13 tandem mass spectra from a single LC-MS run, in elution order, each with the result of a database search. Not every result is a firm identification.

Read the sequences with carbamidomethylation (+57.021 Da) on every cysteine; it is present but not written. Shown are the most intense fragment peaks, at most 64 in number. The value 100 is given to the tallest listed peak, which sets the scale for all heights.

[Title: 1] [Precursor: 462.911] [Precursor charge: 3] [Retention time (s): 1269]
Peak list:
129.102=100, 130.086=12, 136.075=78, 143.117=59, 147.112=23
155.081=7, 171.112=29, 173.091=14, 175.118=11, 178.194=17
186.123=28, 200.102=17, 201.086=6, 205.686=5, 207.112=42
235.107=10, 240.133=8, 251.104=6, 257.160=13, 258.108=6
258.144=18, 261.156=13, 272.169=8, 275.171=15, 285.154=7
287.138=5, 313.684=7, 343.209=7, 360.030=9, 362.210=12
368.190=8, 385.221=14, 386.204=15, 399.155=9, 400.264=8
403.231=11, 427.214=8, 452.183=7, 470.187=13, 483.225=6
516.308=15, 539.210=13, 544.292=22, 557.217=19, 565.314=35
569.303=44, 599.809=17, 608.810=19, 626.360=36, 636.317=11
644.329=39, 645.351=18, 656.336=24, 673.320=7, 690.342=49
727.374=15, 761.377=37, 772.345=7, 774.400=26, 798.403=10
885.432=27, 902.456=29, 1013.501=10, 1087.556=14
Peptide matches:
1. VAEGKQEEIQQK	99%
Molecular formula: C58H99N17O22; From protein: Sarcolemmal membrane-associated protein (SLMAP, Q14BN4); Protein's organism: Homo sapiens
Peak annotations: y1-H2O (129.102) | a2 (143.117) | y11++ (644.329) | y7 (902.456) | b2 (171.112) | y7-NH3 (885.432) | y6 (774.400) | y1 (147.112) | y9++ (544.292) | y10++ (608.810) | y5 (645.351) | y2-NH3 (258.144) | y10-H2O++ (599.809) | y4 (516.308) | y3-NH3 (386.204) | y2 (275.171) | y3-H2O (385.221) | y9 (1087.556) | y2-H2O (257.160) | y1-NH3 (130.086) | y3 (403.231) | internal AEG (258.108)
Apparently also in the isolation window: GAAASPEPAR/2 at m/z 463.74, with y1 (175.118) | b3 (200.102) | y3 (343.209) | y5 (569.303) | y6 (656.336) | y7 (727.374) | y8 (798.403)

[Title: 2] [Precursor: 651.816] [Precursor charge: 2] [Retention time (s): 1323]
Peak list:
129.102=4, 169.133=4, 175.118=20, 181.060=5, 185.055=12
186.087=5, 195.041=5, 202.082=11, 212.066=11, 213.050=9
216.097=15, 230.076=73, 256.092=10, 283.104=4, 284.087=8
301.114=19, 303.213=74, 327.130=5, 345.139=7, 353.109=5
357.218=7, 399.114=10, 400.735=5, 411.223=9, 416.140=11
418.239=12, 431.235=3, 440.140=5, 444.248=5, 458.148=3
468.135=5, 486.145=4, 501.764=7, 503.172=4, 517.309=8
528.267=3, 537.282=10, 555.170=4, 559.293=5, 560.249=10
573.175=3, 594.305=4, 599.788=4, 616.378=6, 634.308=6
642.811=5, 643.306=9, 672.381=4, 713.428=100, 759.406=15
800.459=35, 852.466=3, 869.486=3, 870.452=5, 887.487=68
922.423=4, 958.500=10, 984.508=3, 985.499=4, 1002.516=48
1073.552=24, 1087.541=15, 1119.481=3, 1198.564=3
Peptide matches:
1. SQEAQSLQQQR	75%
2. anything else	25%
Peak annotations: y1 (175.118) | y9 (1087.541) | y6 (759.406) | b2 (216.097) | y8 (958.500) | precursor-NH3++ (643.306) | b3 (345.139) | y4 (559.293) | b3-H2O (327.130) | precursor-H2O++ (642.811) | y10-NH3++ (599.788) | y5 (672.381) | y3 (431.235)

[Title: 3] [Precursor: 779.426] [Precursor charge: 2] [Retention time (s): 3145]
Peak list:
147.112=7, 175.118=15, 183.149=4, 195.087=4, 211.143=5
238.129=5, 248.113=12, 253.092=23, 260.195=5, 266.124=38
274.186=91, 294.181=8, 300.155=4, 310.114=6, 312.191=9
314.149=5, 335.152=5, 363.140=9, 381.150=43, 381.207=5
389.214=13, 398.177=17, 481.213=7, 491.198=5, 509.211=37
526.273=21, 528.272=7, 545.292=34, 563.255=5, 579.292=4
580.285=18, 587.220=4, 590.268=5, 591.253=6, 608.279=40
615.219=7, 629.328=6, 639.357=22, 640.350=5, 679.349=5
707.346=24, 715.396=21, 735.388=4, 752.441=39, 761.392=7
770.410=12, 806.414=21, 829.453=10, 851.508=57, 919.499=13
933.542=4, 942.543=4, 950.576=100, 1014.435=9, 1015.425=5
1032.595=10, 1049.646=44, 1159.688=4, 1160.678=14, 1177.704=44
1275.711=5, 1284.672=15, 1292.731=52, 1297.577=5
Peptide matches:
1. AGHDQVVVLLHDVR	99%
Molecular formula: C68H112N22O20; From protein: Cytochrome b-245 chaperone 1 (CYBC1, Q9BQA9); Protein's organism: Homo sapiens
Peak annotations: y8 (950.576) | y2 (274.186) | y7 (851.508) | y11 (1292.731) | y10 (1177.704) | y9 (1049.646) | b4 (381.150) | b6 (608.279) | y6 (752.441) | b3 (266.124) | b5 (509.211) | b7 (707.346) | internal HD (253.092) | y5 (639.357) | y4 (526.273) | b8 (806.414) | y12++ (715.396) | a6 (580.285) | b12 (1284.672) | y1 (175.118) | y10-NH3 (1160.678) | b9 (919.499) | y3 (389.214) | b3-H2O (248.113) | b4-H2O (363.140) | a5 (481.213) | internal GHD (310.114) | b6-NH3 (591.253) | y11-NH3 (1275.711) | b5-H2O (491.198) | b6-H2O (590.268) | a7 (679.349) | a3 (238.129) | y10-H2O (1159.688) | internal GH (195.087) | y8-NH3 (933.542)
Apparently also in the isolation window: CTTDHISAAGPWLK/2 at m/z 778.88, with y1 (147.112) | y2 (260.195) | b5 (615.219) | y8 (829.453) | y9 (942.543) | b10 (1014.435)

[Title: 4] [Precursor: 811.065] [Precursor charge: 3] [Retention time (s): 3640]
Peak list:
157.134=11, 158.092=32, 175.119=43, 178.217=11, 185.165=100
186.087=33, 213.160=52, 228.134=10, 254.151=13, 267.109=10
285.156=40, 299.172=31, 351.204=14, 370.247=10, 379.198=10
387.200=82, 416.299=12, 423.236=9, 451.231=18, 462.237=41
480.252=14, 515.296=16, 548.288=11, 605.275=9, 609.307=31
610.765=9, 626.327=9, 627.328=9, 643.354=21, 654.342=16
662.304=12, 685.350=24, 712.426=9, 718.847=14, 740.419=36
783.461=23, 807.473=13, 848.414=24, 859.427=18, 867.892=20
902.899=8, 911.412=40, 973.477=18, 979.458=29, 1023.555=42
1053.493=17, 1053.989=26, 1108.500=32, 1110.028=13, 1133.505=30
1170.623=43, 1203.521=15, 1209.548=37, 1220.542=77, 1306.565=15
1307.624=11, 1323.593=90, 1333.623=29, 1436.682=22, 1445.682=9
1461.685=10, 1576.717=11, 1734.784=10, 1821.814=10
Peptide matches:
1. LVLGNLSGTDQLSCNSEQKPDR	99%
Molecular formula: C99H167N31O38S; From protein: Tyrosine-protein phosphatase non-receptor type 13 (PTPN13, Q12923); Protein's organism: Homo sapiens
Peak annotations: a2 (185.165) | y3 (387.200) | y10 (1220.542) | b2 (213.160) | y1 (175.119) | y16++ (911.412) | internal LGN (285.156) | y1-NH3 (158.092) | y9 (1133.505) | y11 (1333.623) | y19++ 13C (1053.989) | y5 (643.354) | y15++ (867.892) | y8 (973.477) | y7 (859.427) | y19++ (1053.493) | y4 (515.296) | y10-NH3 (1203.521) | y20++ (1110.028) | y13 (1576.717) | y16 (1821.814) | internal NL (228.134) | y12 (1461.685) | y15 (1734.784) | y10++ (610.765) | y5-NH3 (626.327) | y16-NH3++ (902.899)
Apparently also in the isolation window: NAINTEMYHEIMR/2 at m/z 811.37, with b2 (186.087) | b3 (299.172) | y4 (548.288) | y5 (685.350) | y6 (848.414) | y7 (979.458) | y8 (1108.500) | y9 (1209.548) | y10 (1323.593) | y11 (1436.682)

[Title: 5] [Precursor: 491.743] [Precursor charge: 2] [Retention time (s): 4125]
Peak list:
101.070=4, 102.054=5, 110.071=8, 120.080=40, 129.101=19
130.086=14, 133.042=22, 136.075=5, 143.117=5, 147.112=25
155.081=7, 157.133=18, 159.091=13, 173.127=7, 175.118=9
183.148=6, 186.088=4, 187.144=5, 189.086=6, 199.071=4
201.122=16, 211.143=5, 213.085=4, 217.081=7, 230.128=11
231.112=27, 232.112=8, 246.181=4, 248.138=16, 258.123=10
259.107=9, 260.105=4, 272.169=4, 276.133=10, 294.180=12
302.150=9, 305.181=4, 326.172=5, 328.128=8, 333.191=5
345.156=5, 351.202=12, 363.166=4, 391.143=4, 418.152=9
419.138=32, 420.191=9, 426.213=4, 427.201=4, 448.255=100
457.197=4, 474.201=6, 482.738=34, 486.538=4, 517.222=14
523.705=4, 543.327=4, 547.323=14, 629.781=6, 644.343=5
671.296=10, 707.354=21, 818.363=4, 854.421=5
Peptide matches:
1. QFCVPGFK	99%
Molecular formula: C46H67N11O11S; From protein: Choline transporter-like protein 2 (SLC44A2, Q8IWA5); Protein's organism: Homo sapiens
Peak annotations: y4 (448.255) | imm. F (120.080) | precursor-H2O++ (482.738) | b3-NH3 (419.138) | y1 (147.112) | imm. C(cam) (133.042) | y6 (707.354) | y1-H2O (129.101) | a2 (248.138) | y5 (547.323) | b4-H2O (517.222) | y1-NH3 (130.086) | y3 (351.202) | y2 (294.180) | b6-H2O (671.296) | b2 (276.133) | b2-H2O (258.123) | internal PGF (302.150) | b2-NH3 (259.107) | b3-H2O (418.152) | internal CV-CO (232.112) | internal PG (155.081) | y7 (854.421) | y3-H2O (333.191) | a1 (101.070) | b7-H2O (818.363) | internal CV (260.105)

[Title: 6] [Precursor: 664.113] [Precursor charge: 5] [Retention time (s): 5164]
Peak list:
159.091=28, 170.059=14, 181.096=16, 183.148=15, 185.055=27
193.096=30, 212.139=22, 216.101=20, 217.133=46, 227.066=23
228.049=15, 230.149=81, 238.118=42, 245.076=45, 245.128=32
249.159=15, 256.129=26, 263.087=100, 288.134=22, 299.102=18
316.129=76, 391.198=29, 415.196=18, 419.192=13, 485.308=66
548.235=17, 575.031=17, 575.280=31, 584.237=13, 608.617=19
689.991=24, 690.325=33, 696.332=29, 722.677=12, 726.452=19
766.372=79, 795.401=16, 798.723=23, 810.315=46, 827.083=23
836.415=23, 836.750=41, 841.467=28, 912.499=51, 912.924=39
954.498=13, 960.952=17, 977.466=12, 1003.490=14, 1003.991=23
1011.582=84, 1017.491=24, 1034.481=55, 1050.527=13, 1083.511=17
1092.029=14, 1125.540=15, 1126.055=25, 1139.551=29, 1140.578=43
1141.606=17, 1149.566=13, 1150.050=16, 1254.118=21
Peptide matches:
1. TKPFPWGDGNHTLFHNPHVNPLPTGYEDE	60%
2. anything else	40%
Peak annotations: y2 (263.087) | b2 (230.149) | b20+++ (766.372) | y7 (810.315) | y2-H2O (245.076) | internal PTG-H2O (238.118) | b22+++ 13C (836.750) | imm. W (159.091) | internal PTG (256.129) | b21+++ (798.723) | b22+++ (836.415) | b2-H2O (212.139) | b22++ (1254.118) | internal PTGYE (548.235) | b19-NH3++ (1083.511) | b19++ (1092.029) | internal PTGY (419.192)
Apparently also in the isolation window: WEVADLQPQLK/2 at m/z 663.85, with b2 (316.129) | b3 (415.196) | y4 (485.308) | y6 (726.452) | y9 (1011.582)

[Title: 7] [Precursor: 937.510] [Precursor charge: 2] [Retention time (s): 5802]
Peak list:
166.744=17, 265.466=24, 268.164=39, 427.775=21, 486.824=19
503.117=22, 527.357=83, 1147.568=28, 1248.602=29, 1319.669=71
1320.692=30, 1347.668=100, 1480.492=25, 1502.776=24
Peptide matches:
1. ARPGEITGYMATVPGLLK	60%
2. anything else	40%
Peak annotations: b13 (1347.668) | y5 (527.357) | a13 (1319.669) | internal PGL (268.164) | b12 (1248.602) | b11 (1147.568)

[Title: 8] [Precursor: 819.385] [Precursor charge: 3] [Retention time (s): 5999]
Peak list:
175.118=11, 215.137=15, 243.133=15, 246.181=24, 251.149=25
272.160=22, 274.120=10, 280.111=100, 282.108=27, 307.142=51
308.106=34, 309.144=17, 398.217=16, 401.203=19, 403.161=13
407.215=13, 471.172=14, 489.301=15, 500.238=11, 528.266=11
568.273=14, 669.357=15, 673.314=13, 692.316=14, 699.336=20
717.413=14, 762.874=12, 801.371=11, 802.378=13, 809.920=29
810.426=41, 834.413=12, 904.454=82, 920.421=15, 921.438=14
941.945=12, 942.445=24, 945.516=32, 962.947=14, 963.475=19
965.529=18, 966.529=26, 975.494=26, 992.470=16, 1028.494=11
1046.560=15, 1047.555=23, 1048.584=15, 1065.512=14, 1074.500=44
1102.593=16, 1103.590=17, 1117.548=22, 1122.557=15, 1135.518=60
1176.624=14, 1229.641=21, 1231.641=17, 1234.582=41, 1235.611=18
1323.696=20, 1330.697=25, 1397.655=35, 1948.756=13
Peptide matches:
1. TGLEMGDELLYVCAPGHIMGHR	90%
Molecular formula: C105H166N30O32S3; From protein: Sushi domain-containing protein 5 (SUSD5, O60279); Protein's organism: Homo sapiens
Peak annotations: y8 (904.454) | y10 (1135.518) | y11 (1234.582) | y12 (1397.655) | y9 (975.494) | b3 (272.160) | y12++ (699.336) | b4 (401.203) | y17++ (962.947) | y10++ (568.273) | y1 (175.118) | y18++ (1028.494) | y4 (500.238)

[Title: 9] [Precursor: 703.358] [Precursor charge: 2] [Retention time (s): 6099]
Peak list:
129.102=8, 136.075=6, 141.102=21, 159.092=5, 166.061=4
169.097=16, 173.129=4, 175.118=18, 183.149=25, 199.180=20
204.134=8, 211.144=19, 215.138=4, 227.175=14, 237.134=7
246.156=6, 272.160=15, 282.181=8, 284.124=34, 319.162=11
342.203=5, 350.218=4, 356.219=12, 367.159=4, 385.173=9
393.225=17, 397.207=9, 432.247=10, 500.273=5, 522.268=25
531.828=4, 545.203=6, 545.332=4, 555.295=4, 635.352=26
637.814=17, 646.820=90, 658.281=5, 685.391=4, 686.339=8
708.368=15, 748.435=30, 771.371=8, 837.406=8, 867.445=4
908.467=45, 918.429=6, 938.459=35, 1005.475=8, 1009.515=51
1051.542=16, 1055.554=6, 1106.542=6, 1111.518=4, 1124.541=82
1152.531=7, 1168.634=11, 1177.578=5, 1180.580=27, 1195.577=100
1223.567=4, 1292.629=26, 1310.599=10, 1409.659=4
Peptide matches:
1. LPADTCLLEFAR	99%
Molecular formula: C62H100N16O19S; From protein: Lysophosphatidylcholine acyltransferase 1 (LPCAT1, Q8NF37); Protein's organism: Homo sapiens
Peak annotations: y10 (1195.577) | y11++ (646.820) | y9 (1124.541) | y8 (1009.515) | y7 (908.467) | internal PAD (284.124) | y6 (748.435) | y11 (1292.629) | y5 (635.352) | y4 (522.268) | a2 (183.149) | internal PA-CO (141.102) | b2 (211.144) | y1 (175.118) | y11-H2O++ (637.814) | y3 (393.225) | internal PA (169.097) | b4 (397.207) | internal PADT (385.173) | b3 (282.181) | b7 (771.371) | y2 (246.156) | internal PADTC (545.203) | y10-H2O (1177.578) | b6 (658.281)
Apparently also in the isolation window: LLEITEGSEFLR/2 at m/z 703.88, with b2 (227.175) | b3 (356.219) | y6 (708.368) | y7 (837.406) | y8 (938.459) | y9 (1051.542) | y10 (1180.580)

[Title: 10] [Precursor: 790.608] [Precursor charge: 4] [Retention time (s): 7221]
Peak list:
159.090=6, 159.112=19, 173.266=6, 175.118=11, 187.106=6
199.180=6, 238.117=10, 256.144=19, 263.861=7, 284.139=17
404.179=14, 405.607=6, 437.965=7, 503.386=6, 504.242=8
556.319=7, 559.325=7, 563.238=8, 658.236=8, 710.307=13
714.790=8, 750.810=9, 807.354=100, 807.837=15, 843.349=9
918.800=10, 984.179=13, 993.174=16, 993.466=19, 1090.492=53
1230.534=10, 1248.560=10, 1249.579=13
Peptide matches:
1. SVCQEAEHQCQSGLALLGTPWPFNCNR	90%
Molecular formula: C133H203N41O43S3; From protein: Membrane frizzled-related protein (MFRP, Q9BY79); Protein's organism: Homo sapiens
Peak annotations: y6 (807.354) | y8 (1090.492) | a2 (159.112) | internal PW-CO (256.144) | internal PW (284.139) | b14++ (807.837) | y6++ (404.179) | y5 (710.307) | y1 (175.118) | y10-H2O (1230.534) | y10 (1248.560) | b15++ (843.349) | y4 (563.238) | imm. W (159.090) | b2 (187.106)

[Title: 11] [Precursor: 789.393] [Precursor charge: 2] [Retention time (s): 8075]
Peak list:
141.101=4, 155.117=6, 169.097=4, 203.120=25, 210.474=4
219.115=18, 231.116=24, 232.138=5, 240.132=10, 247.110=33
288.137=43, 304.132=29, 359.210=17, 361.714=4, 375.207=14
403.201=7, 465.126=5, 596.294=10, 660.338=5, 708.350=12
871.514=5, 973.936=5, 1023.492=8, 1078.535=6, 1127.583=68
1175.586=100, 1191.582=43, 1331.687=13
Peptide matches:
1. M[Oxidation]VGVPAALDMMLTGR	85%
2. anything else	15%
Molecular formula: C66H116N18O20S3; From protein: Trifunctional enzyme subunit alpha, mitochondrial (HADHA, P40939); Protein's organism: Homo sapiens
Peak annotations: y11 (1175.586) | b2 (247.110) | b3 (304.132) | a2 (219.115) | a4 (375.207) | y13 (1331.687) | y6 (708.350) | b3-CH4SO (240.132) | b4 (403.201) | y10 (1078.535) | y2 (232.138) | internal PA-CO (141.101) | internal PA (169.097)

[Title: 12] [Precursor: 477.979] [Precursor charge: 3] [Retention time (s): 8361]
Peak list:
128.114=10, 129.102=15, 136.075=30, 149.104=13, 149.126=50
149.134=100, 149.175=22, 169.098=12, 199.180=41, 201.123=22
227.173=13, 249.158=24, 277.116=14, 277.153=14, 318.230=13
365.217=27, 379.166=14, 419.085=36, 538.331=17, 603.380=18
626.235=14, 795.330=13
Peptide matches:
1. LLSLPPLPVITLR	60%
2. anything else	40%
Peak annotations: a2 (199.180) | y11++ (603.380) | b2 (227.173)

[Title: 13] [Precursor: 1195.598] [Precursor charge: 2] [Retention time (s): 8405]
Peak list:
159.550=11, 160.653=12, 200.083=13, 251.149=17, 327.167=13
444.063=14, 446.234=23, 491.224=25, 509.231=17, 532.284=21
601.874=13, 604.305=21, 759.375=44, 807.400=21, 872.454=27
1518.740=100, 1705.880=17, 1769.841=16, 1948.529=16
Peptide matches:
1. [Gln->pyro-Glu]-QAPQTIHLPSGEILDVFDAAER	60%
2. anything else	40%
Peak annotations: y14 (1518.740) | b7 (759.375) | b8 (872.454) | b5-H2O (491.224) | y4 (446.234) | b6-H2O (604.305) | y7 (807.400) | internal IH (251.149) | b5 (509.231) | internal PQT (327.167)

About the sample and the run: Sample: Homo sapiens. Protease for the digest: trypsin. Spectrometer: Orbitrap Fusion Lumos.